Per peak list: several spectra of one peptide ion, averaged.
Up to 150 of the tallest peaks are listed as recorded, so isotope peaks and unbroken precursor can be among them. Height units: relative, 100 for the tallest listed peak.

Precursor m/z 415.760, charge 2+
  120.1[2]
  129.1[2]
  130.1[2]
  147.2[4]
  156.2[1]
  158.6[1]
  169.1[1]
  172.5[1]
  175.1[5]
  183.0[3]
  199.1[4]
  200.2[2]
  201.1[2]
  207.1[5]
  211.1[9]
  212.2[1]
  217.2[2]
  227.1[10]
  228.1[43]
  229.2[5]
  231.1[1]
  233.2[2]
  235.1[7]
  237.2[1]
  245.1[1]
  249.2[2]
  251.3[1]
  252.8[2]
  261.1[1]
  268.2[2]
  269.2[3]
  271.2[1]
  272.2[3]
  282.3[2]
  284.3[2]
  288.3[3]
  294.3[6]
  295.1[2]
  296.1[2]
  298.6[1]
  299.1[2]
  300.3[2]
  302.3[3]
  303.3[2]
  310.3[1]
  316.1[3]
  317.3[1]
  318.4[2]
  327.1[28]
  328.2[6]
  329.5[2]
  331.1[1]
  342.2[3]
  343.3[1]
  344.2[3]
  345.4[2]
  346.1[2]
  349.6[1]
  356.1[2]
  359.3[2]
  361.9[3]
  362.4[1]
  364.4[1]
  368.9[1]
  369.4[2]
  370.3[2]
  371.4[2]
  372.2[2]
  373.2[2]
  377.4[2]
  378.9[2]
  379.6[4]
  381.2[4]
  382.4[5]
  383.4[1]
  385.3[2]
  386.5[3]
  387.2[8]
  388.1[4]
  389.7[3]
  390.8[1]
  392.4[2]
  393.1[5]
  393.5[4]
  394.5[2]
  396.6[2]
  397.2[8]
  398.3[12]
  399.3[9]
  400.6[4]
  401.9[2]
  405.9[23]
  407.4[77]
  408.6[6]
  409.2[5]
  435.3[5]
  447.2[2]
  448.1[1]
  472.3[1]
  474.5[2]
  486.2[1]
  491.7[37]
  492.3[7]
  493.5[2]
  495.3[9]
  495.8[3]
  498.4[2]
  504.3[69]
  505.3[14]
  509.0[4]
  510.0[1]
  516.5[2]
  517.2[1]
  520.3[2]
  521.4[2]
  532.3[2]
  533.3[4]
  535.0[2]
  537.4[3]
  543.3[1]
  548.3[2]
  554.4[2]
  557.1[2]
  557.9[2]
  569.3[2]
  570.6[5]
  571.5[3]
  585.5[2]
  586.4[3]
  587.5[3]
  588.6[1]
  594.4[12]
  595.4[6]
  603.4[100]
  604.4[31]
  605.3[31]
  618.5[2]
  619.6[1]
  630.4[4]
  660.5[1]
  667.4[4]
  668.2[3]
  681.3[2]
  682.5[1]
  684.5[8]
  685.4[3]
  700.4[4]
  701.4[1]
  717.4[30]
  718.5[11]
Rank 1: INVPIFK (secure, 99%)
Mods: none
Elemental formula: C41H67N9O9
Calculated mass: 829.5062 Da
Source protein: Glutamate--cysteine ligase catalytic subunit (Gclc, P19468)
Order not fixed by the main ion series: P4-I5
Annotation:
- y1, 147.2
- y2, 294.3
- y4, 504.3
- y5, 603.4
- y6, 717.4
- b2, 228.1
- b3, 327.1
- b5, 537.4
- b6, 684.5
- b2-NH3, 211.1
- b5-NH3, 520.3
- b6-NH3, 667.4
- y4 M+1, 505.3
- y5 M+1, 604.4
- b6 M+1, 685.4
- y6 M+1, 718.5

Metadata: Species of origin: Rattus norvegicus. Fragmentation was done with CID. Fragment tolerance: 0.5 m/z.